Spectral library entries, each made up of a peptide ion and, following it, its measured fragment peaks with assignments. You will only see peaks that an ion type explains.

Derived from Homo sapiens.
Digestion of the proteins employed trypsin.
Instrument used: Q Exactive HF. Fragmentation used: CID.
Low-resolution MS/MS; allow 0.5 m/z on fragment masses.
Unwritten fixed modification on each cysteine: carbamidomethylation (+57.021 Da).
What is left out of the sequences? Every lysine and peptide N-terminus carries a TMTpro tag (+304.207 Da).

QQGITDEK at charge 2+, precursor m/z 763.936
mz:433.3 ab:388 b1+,
mz:451.3 ab:412 y1+,
mz:561.4 ab:221 b2+,
mz:580.4 ab:999 y2+,
mz:695.4 ab:186 y3+,
mz:755.1 ab:953 p-H2O++,
mz:796.5 ab:480 y4+,
mz:832.4 ab:180 b5+,
mz:947.5 ab:860 b6+,
mz:948.4 ab:170 b6+ M+1,
mz:966.6 ab:329 y6+,
mz:1076.5 ab:452 b7+,
mz:1077.5 ab:280 b7+ M+1,
mz:1094.6 ab:258 y7+
How sure: 99%

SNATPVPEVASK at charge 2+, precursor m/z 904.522
mz:451.3 ab:137 y1+,
mz:506.3 ab:93 b2+,
mz:508.4 ab:144 y7-H2O++,
mz:538.4 ab:228 y2+,
mz:577.4 ab:197 b3+,
mz:609.4 ab:214 y3+,
mz:650.3 ab:67 a4+,
mz:660.3 ab:90 b4-H2O+,
mz:678.4 ab:737 b4+,
mz:679.4 ab:95 b4+ M+1,
mz:708.5 ab:151 y4+,
mz:846.5 ab:99 a6+,
mz:856.4 ab:69 b6-H2O+,
mz:874.5 ab:804 b6+,
mz:875.4 ab:159 b6+ M+1,
mz:895.7 ab:402 p-H2O++,
mz:934.5 ab:999 y6+,
mz:935.5 ab:197 y6+ M+1,
mz:1015.5 ab:117 y7-H2O+,
mz:1100.6 ab:107 b8+,
mz:1130.7 ab:943 y8+,
mz:1131.7 ab:224 y8+ M+1,
mz:1199.6 ab:118 b9+,
mz:1231.7 ab:164 y9+,
mz:1270.7 ab:120 b10+
How sure: 99%

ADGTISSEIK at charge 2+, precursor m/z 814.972
mz:376.3 ab:148 b1+,
mz:451.3 ab:555 y1+,
mz:491.3 ab:710 b2+,
mz:564.4 ab:378 y2+,
mz:649.4 ab:232 b4+,
mz:693.5 ab:134 y3+,
mz:744.5 ab:131 b5-H2O+,
mz:762.5 ab:483 b5+,
mz:780.4 ab:361 y4+,
mz:806.1 ab:568 p-H2O++,
mz:849.5 ab:193 b6+,
mz:867.5 ab:485 y5+,
mz:980.6 ab:236 y6+,
mz:981.6 ab:76 y6+ M+1,
mz:1047.5 ab:105 b8-H2O+,
mz:1065.6 ab:386 b8+,
mz:1066.6 ab:79 b8+ M+1,
mz:1138.6 ab:999 y8+,
mz:1139.7 ab:196 y8+ M+1,
mz:1178.6 ab:550 b9+,
mz:1179.6 ab:110 b9+ M+1,
mz:1253.7 ab:245 y9+
How sure: 99%

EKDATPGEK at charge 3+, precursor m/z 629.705
mz:451.3 ab:133 y1+,
mz:491.4 ab:785 b3++,
mz:526.7 ab:317 b4++,
mz:577.3 ab:973 b5++,
mz:623.8 ab:296 p-H2O+++,
mz:734.4 ab:999 y4+,
mz:735.4 ab:191 y4+ M+1,
mz:835.5 ab:143 y5+,
mz:906.5 ab:348 y6+,
mz:907.5 ab:136 y6+ M+1
How sure: 99%

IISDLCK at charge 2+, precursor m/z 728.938
mz:390.3 ab:290 a1+,
mz:418.3 ab:817 b1+,
mz:419.3 ab:57 b1+ M+1,
mz:451.3 ab:382 y1+,
mz:531.4 ab:448 b2+,
mz:611.4 ab:345 y2+,
mz:618.4 ab:151 b3+,
mz:720.1 ab:179 p-H2O++,
mz:724.4 ab:78 y3+,
mz:733.4 ab:151 b4+,
mz:839.5 ab:196 y4+,
mz:846.5 ab:218 b5+,
mz:926.5 ab:667 y5+,
mz:927.4 ab:100 y5+ M+1,
mz:1006.6 ab:167 b6+,
mz:1039.6 ab:999 y6+,
mz:1040.6 ab:170 y6+ M+1
How sure: 99%